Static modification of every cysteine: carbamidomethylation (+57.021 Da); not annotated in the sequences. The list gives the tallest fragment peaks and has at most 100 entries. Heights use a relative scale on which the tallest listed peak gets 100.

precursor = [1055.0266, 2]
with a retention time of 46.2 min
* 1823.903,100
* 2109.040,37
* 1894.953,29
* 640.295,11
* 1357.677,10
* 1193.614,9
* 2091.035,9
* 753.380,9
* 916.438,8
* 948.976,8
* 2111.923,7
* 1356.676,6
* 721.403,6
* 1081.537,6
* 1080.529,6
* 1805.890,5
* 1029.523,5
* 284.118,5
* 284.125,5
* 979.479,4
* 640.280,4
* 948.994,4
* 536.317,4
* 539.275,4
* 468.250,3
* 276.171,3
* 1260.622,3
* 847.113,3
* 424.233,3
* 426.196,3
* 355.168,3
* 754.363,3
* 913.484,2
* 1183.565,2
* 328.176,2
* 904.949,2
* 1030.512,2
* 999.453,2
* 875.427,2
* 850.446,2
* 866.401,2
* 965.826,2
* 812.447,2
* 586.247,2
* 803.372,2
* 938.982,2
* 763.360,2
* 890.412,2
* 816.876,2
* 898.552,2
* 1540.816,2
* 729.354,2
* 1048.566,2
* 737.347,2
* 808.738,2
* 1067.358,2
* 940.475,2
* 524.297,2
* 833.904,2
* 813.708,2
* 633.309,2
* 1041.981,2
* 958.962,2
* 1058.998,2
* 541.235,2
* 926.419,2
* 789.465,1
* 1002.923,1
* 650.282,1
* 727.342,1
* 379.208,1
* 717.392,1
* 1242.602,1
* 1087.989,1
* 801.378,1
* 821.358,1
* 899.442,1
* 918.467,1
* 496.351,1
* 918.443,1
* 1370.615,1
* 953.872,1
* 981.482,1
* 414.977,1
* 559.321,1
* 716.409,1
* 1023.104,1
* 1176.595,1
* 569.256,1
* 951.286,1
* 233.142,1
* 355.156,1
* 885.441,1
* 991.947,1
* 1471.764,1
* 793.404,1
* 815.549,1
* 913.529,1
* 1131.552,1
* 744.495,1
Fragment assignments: 276.171 is y2+ +TR; 536.317 is y4+ +LF; 721.403 is y6+ +GQ; 850.446 is y7+ +E; 979.479 is y8+ +E; 1080.529 is y9+ +T; 1193.614 is y10+ +I; 1356.676 is y11+ +Y; 1540.816 is y13+ +AI; 1823.903 is y16+ +PGE; 1894.953 is y17+ +A; 569.256 is b6+; 640.295 is b7+ +A; 753.380 is b8+ +I; 916.438 is b9+ +Y; 1029.523 is b10+ +I; 1176.595 is y10-NH3+; 1805.890 is y16-H2O+; 938.982 is y17-H2O++; 2109.040 is precursor+; 284.125 is internal PGE; 1081.537 is y9+ M+1; 1357.677 is y11+ M+1
Peptide candidates:
1) DVAPGEAIYITEEGQLFTR 99%
Mods: none
Elemental formula: C94H145N23O32
Theoretical neutral mass: 2108.0426 Da
Error: -1.9 ppm
Intensity explained: 63%
Protein match: Amidophosphoribosyltransferase (purF, P0AG16)
Location: 224-242
Taxon: Escherichia coli
Observed mass: 2108.039 Da
Residues the ladder does not order: D1-V2, P4-E6, G14-Q15, L16-F17, T18-R19

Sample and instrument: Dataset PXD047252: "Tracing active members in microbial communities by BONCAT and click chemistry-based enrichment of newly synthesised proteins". The study's record names Saccharomyces cerevisiae and Escherichia coli str. K-12 substr. W3110. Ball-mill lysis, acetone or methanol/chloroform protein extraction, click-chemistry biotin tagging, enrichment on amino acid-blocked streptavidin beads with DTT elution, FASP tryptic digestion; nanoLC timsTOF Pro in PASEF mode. Sample conditions: extract: newly synthesised protein eluate (amino acid-blocked streptavidin beads). The digesting enzyme was trypsin. Mass spectrometer used: Bruker Daltonics timsTOF series.